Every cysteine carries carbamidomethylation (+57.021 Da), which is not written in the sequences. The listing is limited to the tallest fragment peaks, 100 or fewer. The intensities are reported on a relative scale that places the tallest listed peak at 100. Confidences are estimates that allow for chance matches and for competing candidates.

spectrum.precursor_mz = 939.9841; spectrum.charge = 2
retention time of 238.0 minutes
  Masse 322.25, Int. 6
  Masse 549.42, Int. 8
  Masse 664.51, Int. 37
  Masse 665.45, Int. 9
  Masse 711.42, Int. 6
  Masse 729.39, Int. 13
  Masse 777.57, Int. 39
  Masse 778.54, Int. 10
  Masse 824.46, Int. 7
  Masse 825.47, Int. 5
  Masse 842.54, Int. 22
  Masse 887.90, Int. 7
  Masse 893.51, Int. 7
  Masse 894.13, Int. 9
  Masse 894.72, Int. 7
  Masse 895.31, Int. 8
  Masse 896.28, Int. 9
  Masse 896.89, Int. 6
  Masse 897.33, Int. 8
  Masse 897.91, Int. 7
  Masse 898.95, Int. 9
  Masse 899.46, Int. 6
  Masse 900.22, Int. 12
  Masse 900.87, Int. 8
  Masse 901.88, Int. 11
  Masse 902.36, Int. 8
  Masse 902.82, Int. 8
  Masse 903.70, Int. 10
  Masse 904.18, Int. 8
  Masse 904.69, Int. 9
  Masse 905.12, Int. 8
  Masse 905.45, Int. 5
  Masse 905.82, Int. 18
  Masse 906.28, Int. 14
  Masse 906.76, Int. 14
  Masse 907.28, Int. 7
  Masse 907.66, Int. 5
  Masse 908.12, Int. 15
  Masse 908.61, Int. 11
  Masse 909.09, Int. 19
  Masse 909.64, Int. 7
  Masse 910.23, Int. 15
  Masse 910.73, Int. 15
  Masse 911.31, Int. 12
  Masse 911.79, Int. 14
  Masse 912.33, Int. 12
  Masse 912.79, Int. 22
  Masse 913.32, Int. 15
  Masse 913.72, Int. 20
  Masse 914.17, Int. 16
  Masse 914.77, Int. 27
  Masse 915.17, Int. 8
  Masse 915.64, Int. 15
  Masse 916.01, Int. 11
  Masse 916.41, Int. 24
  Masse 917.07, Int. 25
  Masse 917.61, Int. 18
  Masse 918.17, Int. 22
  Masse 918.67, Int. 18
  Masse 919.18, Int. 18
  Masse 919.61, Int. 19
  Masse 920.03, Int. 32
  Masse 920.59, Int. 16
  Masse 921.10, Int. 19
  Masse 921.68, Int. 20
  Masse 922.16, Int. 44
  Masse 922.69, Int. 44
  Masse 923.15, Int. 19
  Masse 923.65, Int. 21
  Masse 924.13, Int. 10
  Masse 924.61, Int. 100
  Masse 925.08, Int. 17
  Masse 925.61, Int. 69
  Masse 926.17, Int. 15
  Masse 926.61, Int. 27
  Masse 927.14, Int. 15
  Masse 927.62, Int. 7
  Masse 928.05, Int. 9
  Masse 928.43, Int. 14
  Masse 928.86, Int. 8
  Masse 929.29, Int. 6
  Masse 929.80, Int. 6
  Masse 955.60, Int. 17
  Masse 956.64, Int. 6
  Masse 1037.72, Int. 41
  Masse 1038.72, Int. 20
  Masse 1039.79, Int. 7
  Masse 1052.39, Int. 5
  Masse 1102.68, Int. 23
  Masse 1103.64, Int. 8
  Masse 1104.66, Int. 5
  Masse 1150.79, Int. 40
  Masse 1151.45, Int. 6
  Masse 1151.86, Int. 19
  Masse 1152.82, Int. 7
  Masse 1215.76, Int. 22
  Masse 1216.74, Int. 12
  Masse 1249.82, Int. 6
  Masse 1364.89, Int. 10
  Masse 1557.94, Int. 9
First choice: no confident match
Measured neutral mass: 1877.954 Da

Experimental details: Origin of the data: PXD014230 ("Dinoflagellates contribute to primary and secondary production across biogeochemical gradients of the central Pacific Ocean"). Sample conditions: organism: marine plankton community; material: particulate biomass on filter; setting: 300 m depth; station: 5. Proteins were cut into peptides with trypsin. Spectrometer: Orbitrap Fusion. MS2 resolution: low (0.5 m/z tolerance).